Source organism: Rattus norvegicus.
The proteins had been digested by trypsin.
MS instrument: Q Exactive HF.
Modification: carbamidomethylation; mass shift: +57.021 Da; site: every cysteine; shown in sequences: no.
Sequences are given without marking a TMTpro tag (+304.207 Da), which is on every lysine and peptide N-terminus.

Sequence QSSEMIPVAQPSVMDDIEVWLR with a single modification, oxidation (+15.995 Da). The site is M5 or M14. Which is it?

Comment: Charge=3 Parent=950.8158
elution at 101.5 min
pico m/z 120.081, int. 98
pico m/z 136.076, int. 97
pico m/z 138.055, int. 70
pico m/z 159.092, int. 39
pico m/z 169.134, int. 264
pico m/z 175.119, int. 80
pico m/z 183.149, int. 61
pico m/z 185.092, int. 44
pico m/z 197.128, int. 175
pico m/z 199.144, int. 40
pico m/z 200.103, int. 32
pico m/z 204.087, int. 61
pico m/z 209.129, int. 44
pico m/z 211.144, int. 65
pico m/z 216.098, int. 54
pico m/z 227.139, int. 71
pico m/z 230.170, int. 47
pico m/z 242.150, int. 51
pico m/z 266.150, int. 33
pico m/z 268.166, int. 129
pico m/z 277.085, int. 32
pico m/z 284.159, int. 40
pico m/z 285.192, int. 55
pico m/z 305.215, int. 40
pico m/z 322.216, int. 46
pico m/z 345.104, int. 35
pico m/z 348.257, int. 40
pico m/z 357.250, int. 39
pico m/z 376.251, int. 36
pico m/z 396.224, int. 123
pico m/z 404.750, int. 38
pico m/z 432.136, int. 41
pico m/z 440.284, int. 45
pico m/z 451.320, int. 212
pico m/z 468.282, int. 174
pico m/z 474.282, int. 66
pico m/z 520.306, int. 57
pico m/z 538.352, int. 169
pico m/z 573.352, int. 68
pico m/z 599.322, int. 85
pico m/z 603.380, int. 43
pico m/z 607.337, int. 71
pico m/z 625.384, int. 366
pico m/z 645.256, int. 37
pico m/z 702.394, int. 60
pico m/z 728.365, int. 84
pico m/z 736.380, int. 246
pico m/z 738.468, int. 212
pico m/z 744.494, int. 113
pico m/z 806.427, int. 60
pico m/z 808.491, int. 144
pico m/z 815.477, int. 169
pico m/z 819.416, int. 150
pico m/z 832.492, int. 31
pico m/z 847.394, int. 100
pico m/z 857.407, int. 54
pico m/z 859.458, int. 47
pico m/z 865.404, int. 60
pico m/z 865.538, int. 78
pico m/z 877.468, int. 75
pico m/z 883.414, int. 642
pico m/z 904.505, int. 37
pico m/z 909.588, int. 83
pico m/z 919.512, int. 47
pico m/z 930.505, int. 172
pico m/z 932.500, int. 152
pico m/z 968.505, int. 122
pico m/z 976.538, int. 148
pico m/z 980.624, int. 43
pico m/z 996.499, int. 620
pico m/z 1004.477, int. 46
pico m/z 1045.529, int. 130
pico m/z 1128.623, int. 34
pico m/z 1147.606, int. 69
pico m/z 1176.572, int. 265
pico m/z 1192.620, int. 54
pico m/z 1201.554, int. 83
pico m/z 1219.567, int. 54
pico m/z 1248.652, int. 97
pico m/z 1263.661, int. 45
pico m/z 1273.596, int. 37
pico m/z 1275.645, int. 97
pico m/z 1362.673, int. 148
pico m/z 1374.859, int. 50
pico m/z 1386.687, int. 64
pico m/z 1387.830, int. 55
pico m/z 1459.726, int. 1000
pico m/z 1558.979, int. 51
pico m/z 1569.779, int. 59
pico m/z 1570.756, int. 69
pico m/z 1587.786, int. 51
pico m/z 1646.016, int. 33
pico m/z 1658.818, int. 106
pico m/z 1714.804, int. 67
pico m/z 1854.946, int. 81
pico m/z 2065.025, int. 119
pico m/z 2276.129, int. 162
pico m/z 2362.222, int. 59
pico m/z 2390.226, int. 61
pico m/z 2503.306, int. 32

Modification site M5, peptide QSSEM[Oxidation]IPVAQPSVMDDIEVWLR. It is M5, and not M14, that fits b5 at 883.414, b6 at 996.499 and y12 at 1459.726.

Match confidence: 99%
Peak annotations: 1459.726 (y12), 883.414 (b5), 996.499 (b6), 1176.572 (y9), 169.134 (int. PV-CO), 736.380 (b4), 197.128 (int. PV), 930.505 (y7), 815.477 (y6), 932.500 (b6-CH4SO), 819.416 (b5-CH4SO), 1362.673 (y11), 1045.529 (y8), 268.166 (int. PVA), 396.224 (int. PVAQ), 968.505 (a6), 1658.818 (y14), 1275.645 (y10), 1854.946 (y16), 175.119 (y1), 607.337 (b3), 1570.756 (y13-NH3), 573.352 (y4), 474.282 (y3), 211.144 (int. IP), 183.149 (int. IP-CO), 865.404 (b5-H2O), 702.394 (y5), 1569.779 (y13-H2O), 520.306 (b2), 1192.620 (b8), 1587.786 (y13), 1263.661 (b9), 185.092 (int. PS), 305.215 (whole tag), 284.159 (int. PSV), 159.092 (imm. W), 645.256 (int. PSVMDD), 1128.623 (b8-CH4SO), 266.150 (int. PSV-H2O), 277.085 (int. EM[Oxidation]), 200.103 (int. AQ)